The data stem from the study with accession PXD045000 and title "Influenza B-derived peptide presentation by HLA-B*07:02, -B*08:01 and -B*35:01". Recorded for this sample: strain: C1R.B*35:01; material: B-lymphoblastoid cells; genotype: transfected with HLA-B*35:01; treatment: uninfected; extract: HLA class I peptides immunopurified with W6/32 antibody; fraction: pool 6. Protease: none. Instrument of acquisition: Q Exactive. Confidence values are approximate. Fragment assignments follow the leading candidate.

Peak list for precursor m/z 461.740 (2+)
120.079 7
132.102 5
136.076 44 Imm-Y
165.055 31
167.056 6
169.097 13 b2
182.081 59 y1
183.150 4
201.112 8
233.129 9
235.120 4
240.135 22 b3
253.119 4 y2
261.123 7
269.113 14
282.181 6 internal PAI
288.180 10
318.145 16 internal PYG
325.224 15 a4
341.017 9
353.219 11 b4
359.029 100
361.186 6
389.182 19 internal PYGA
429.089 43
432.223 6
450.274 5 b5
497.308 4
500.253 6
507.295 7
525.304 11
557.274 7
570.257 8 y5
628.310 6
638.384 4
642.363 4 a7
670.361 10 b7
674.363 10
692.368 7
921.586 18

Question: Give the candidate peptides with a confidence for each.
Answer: APAIPYGAY, secure, 98%

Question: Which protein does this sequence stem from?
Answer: Protein transport protein Sec24C (SEC24C, P53992), residues 36 to 44.